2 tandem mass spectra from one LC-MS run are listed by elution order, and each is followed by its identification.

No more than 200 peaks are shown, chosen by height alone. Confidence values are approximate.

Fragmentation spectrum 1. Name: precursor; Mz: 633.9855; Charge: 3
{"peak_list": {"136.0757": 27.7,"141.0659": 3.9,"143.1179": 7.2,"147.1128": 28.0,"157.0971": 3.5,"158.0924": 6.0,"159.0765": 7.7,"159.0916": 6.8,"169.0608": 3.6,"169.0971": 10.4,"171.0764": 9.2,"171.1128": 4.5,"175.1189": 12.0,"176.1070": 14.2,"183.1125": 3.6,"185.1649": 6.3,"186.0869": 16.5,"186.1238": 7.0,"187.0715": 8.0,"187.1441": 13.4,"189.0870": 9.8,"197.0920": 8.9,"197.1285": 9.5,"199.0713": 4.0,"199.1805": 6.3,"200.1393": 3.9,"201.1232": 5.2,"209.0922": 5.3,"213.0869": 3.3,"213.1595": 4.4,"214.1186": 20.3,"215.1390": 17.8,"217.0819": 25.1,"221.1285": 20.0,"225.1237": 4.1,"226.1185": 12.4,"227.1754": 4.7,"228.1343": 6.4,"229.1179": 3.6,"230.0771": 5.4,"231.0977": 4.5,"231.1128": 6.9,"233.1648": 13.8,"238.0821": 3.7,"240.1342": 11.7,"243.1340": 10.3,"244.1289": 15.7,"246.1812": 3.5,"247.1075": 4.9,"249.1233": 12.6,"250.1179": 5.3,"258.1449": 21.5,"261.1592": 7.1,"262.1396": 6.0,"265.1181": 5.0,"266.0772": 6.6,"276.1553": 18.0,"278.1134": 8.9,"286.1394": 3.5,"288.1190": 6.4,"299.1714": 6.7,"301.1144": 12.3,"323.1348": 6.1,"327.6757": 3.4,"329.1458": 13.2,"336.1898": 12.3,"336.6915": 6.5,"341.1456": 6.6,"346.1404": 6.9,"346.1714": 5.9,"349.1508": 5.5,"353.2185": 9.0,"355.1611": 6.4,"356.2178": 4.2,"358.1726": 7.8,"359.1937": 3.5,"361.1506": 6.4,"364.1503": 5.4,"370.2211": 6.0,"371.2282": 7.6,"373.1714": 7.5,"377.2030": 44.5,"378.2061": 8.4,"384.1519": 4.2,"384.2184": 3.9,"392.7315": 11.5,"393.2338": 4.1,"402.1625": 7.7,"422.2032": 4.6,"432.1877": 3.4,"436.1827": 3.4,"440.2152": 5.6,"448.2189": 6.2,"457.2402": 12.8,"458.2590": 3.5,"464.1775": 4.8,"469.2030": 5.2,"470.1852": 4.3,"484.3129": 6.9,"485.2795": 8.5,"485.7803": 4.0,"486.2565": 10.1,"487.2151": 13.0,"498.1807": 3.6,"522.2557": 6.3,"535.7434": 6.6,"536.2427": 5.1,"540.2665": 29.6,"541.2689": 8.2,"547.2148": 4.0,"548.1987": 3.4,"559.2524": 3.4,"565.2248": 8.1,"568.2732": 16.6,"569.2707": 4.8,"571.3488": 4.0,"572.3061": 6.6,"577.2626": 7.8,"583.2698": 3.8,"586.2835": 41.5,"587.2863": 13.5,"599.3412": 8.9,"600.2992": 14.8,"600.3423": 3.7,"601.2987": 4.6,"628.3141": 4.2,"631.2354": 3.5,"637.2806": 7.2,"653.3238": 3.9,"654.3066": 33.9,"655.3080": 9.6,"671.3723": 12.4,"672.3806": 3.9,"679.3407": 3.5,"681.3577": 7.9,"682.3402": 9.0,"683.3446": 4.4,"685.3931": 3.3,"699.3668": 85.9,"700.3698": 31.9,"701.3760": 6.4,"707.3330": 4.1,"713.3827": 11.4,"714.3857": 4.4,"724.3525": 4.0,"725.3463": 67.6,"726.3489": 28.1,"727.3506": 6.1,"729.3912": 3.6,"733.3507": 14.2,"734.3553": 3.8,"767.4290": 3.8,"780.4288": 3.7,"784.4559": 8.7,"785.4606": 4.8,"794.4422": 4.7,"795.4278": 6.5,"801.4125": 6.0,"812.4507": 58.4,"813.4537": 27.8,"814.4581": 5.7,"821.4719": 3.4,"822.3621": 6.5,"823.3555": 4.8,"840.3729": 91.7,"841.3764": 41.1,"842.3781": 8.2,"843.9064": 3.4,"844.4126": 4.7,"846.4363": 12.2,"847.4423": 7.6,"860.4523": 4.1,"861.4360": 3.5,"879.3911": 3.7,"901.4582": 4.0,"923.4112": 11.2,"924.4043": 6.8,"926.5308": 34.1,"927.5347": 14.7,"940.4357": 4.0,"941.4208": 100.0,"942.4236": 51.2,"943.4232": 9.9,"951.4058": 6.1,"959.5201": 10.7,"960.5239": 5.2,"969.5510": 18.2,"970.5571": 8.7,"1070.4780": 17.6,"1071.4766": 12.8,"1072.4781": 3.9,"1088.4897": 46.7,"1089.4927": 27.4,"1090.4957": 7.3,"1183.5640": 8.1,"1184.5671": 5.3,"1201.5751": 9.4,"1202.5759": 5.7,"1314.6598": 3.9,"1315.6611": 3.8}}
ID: VNDKEILFTDANYTQ[+0.9840]K - 99%
Calculated monoisotopic mass: 1898.9262 Da | Error: +4.5 ppm | Order not fixed by the main ion series: V1-N2
Labelled peaks:
- 136.0757: imm(Y)
- 147.1128: y1
- 158.0924: internal AN-28
- 159.0765: internal DA-28
- 186.0869: internal AN
- 186.1238: a2
- 187.0715: internal DA
- 189.0870: internal TD-28
- 197.0920: b2-17
- 199.0713: internal TD-18
- 199.1805: internal IL-28
- 213.0869: internal TQ[+0.9840]-18
- 214.1186: b2
- 215.1390: internal EI-28
- 217.0819: internal TD
- 221.1285: internal FT-28
- 225.1237: internal EI-18
- 227.1754: internal IL
- 230.0771: internal ND
- 231.0977: internal TQ[+0.9840]
- 231.1128: internal FT-18
- 233.1648: internal LF-28
- 243.1340: internal EI
- 244.1289: internal DK
- 247.1075: internal YT-18
- 249.1233: internal FT
- 250.1179: internal NY-28
- 258.1449: y2-18
- 261.1592: internal LF
- 265.1181: internal YT
- 276.1553: y2
- 278.1134: internal NY
- 288.1190: internal TDA
- 301.1144: internal DAN
- 329.1458: b3
- 346.1404: internal FTD-18
- 349.1508: internal ANY
- 353.2185: internal KEI-18
- 355.1611: internal DKE-18
- 356.2178: internal EIL
- 358.1726: internal NDK
- 359.1937: y3-18
- 364.1503: internal FTD
- 371.2282: internal KEI
- 373.1714: internal DKE
- 377.2030: y3
- 378.2061: y3 M+1
- 402.1625: internal TDAN
- 440.2152: b4-17
- 457.2402: b4
- 464.1775: internal DANY
- 484.3129: internal KEIL
- 486.2565: internal DKEI
- 487.2151: internal NDKE
- 522.2557: y4-18
- 535.7434: y9-18^2
- 536.2427: y9-18^2 M+1
- 540.2665: y4
- 541.2689: y4 M+1
- 568.2732: b5-18
- 586.2835: b5
- 587.2863: b5 M+1
- 637.2806: y5-17
- 654.3066: y5
- 655.3080: y5 M+1
- 671.3723: a6
- 672.3806: a6 M+1
- 681.3577: b6-18
- 682.3402: b6-17
- 683.3446: b6-17 M+1
- 699.3668: b6
- 700.3698: b6 M+1
- 701.3760: b6 M+2
- 707.3330: y6-18
- 725.3463: y6
- 726.3489: y6 M+1
- 727.3506: y6 M+2
- 784.4559: a7
- 785.4606: a7 M+1
- 794.4422: b7-18
- 795.4278: b7-17
- 812.4507: b7
- 813.4537: b7 M+1
- 814.4581: b7 M+2
- 822.3621: y7-18
- 840.3729: y7
- 841.3764: y7 M+1
- 842.3781: y7 M+2
- 843.9064: y14^2
- 844.4126: y14^2 M+1
- 923.4112: y8-18
- 941.4208: y8
- 942.4236: y8 M+1
- 943.4232: y8 M+2
- 959.5201: b8
- 960.5239: b8 M+1
- 1070.4780: y9-18
- 1071.4766: y9-18 M+1
- 1072.4781: y9-18 M+2
- 1088.4897: y9
- 1089.4927: y9 M+1
- 1090.4957: y9 M+2
- 1183.5640: y10-18
- 1184.5671: y10-18 M+1
- 1201.5751: y10
- 1202.5759: y10 M+1
- 1314.6598: y11
- 1315.6611: y11 M+1

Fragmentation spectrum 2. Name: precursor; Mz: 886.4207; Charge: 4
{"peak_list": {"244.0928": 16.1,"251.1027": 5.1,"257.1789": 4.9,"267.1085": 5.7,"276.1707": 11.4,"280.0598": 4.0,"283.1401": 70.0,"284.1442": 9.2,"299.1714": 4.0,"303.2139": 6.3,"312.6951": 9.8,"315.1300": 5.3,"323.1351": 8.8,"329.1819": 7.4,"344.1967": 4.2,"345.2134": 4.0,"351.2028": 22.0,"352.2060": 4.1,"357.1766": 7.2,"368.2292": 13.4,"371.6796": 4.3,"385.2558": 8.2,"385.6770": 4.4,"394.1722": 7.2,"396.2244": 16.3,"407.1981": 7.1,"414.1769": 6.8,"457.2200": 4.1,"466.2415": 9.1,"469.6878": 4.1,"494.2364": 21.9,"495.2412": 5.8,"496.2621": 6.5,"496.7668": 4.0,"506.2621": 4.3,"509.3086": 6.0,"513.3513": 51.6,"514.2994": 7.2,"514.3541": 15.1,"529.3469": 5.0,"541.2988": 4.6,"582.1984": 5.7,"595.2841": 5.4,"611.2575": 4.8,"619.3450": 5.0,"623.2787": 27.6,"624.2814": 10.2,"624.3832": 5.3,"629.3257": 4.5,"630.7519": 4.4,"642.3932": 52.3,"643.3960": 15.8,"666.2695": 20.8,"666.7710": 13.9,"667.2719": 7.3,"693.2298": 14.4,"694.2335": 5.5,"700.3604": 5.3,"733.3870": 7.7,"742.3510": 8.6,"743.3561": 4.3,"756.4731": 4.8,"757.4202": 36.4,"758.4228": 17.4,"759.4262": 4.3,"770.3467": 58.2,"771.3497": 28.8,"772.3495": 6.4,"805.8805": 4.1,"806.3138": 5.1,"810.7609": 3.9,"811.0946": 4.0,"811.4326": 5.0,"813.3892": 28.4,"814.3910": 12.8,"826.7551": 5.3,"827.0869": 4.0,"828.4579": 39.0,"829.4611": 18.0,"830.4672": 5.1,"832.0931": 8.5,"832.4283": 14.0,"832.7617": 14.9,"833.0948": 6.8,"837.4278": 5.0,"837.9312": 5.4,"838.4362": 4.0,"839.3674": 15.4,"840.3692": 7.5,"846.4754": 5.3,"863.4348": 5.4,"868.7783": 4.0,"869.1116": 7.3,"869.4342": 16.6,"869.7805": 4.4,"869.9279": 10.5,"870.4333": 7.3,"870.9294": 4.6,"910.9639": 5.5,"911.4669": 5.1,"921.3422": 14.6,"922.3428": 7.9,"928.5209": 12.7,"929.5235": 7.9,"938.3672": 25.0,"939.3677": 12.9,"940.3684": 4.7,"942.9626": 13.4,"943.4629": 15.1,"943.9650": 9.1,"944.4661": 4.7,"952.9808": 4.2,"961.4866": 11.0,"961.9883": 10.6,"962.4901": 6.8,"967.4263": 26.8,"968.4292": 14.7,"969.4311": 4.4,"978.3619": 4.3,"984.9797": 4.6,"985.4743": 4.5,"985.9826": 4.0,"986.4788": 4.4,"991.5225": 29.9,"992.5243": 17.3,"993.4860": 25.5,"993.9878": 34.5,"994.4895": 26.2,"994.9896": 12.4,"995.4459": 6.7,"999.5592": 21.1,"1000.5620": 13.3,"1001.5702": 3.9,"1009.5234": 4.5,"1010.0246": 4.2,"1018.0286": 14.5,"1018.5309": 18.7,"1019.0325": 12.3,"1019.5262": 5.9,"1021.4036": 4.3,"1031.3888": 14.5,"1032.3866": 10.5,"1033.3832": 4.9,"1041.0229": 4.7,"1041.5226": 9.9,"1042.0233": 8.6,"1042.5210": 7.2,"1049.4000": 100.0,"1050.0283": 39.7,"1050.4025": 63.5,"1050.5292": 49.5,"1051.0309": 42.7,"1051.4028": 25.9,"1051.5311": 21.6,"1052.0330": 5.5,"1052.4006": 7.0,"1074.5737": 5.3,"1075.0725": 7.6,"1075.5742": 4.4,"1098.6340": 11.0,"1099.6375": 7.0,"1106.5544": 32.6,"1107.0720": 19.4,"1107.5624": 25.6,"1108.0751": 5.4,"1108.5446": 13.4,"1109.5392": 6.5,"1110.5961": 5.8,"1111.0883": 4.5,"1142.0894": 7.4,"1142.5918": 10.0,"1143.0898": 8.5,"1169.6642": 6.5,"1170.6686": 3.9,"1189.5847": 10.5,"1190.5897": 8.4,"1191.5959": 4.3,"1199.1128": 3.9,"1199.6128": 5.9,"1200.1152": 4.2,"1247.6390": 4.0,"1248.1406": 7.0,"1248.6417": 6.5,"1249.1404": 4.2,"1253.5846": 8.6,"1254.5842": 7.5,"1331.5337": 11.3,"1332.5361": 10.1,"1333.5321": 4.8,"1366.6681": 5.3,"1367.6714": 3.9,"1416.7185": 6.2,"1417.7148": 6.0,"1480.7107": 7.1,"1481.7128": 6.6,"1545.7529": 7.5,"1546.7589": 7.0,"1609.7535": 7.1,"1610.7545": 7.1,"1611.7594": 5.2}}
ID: AGDIHEFC[+47.9847]QPNAILTFKENLM[+15.9949]DYADEPLRK - 90%
Calculated monoisotopic mass: 3541.6494 Da | Error: +1.2 ppm | Order not fixed by the main ion series: A1-D3, P27-L28, R29-K30
Labelled peaks:
- 244.0928: b3
- 257.1789: y4^2
- 267.1085: internal HE
- 276.1707: internal FK
- 280.0598: internal C[+47.9847]Q
- 283.1401: internal PNA
- 284.1442: internal PNA M+1
- 299.1714: internal NAI
- 303.2139: y2
- 312.6951: y5-18^2
- 329.1819: a4
- 357.1766: b4
- 385.6770: b7^2
- 396.2244: internal PNAI
- 414.1769: internal HEF
- 466.2415: a5
- 494.2364: b5
- 495.2412: b5 M+1
- 496.2621: y8^2
- 496.7668: y8^2 M+1
- 506.2621: internal TFKE
- 509.3086: internal PNAIL
- 513.3513: y4
- 514.3541: y4 M+1
- 595.2841: a6
- 623.2787: b6
- 624.2814: b6 M+1
- 624.3832: y5-18
- 630.7519: b11^2
- 642.3932: y5
- 643.3960: y5 M+1
- 666.2695: b12^2
- 666.7710: b12^2 M+1
- 667.2719: b12^2 M+2
- 700.3604: y17^3
- 742.3510: a7
- 743.3561: a7 M+1
- 757.4202: y6
- 758.4228: y6 M+1
- 759.4262: y6 M+2
- 770.3467: b7
- 771.3497: b7 M+1
- 772.3495: b7 M+2
- 828.4579: y7
- 829.4611: y7 M+1
- 830.4672: y7 M+2
- 832.0931: y21^3
- 832.4283: y21^3 M+1
- 832.7617: y21^3 M+2
- 833.0948: y21^3 M+3
- 837.4278: y14-64^2
- 837.9312: y14-64^2 M+1
- 838.4362: y14-64^2 M+2
- 869.4342: y14^2
- 910.9639: y15-64^2
- 911.4669: y15-64^2 M+1
- 921.3422: b8
- 922.3428: b8 M+1
- 942.9626: y15^2
- 943.4629: y15^2 M+1
- 943.9650: y15^2 M+2
- 944.4661: y15^2 M+3
- 961.4866: y16-64^2
- 961.9883: y16-64^2 M+1
- 962.4901: y16-64^2 M+2
- 984.9797: y16-17^2
- 985.4743: y16-17^2 M+1
- 985.9826: y16-17^2 M+2
- 986.4788: y16-17^2 M+3
- 991.5225: y8
- 992.5243: y8 M+1
- 993.4860: y16^2
- 993.9878: y16^2 M+1
- 994.4895: y16^2 M+2
- 994.9896: y16^2 M+3
- 1018.0286: y17-64^2
- 1018.5309: y17-64^2 M+1
- 1019.0325: y17-64^2 M+2
- 1019.5262: y17-64^2 M+3
- 1021.4036: a9
- 1031.3888: b9-18
- 1032.3866: b9-18 M+1
- 1033.3832: b9-18 M+2
- 1041.0229: y17-18^2
- 1041.5226: y17-17^2
- 1042.0233: y17-17^2 M+1
- 1042.5210: y17-17^2 M+2
- 1049.4000: b9
- 1050.0283: y17^2
- 1050.4025: b9 M+1
- 1050.5292: y17^2 M+1
- 1051.0309: y17^2 M+2
- 1051.4028: b9 M+2
- 1051.5311: y17^2 M+3
- 1052.4006: b9 M+3
- 1106.5544: y9
- 1107.5624: y9 M+1
- 1142.0894: y19^2
- 1142.5918: y19^2 M+1
- 1143.0898: y19^2 M+2
- 1189.5847: y10-64
- 1190.5897: y10-64 M+1
- 1191.5959: y10-64 M+2
- 1199.1128: y20^2
- 1199.6128: y20^2 M+1
- 1200.1152: y20^2 M+2
- 1247.6390: y21^2
- 1248.1406: y21^2 M+1
- 1248.6417: y21^2 M+2
- 1249.1404: y21^2 M+3
- 1253.5846: y10
- 1254.5842: y10 M+1
- 1331.5337: b12
- 1332.5361: b12 M+1
- 1333.5321: b12 M+2
- 1366.6681: y11
- 1367.6714: y11 M+1
- 1416.7185: y12-64
- 1417.7148: y12-64 M+1
- 1480.7107: y12
- 1481.7128: y12 M+1
- 1545.7529: y13-64
- 1546.7589: y13-64 M+1
- 1609.7535: y13
- 1610.7545: y13 M+1
- 1611.7594: y13 M+2

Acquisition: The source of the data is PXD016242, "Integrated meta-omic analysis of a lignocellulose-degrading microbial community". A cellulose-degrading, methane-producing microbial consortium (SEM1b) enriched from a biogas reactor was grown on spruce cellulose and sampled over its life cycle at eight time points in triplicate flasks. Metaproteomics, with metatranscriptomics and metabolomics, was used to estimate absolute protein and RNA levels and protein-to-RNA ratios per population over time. The sample: organism: SEM1b microbial consortium (Ruminiclostridium thermocellum, Coprothermobacter proteolyticus, Methanothermobacter thermautotrophicus and others); material: cells from culture; medium: spruce cellulose medium; time: 23 h. The proteins underwent trypsin digestion. Acquired on Q Exactive with HCD.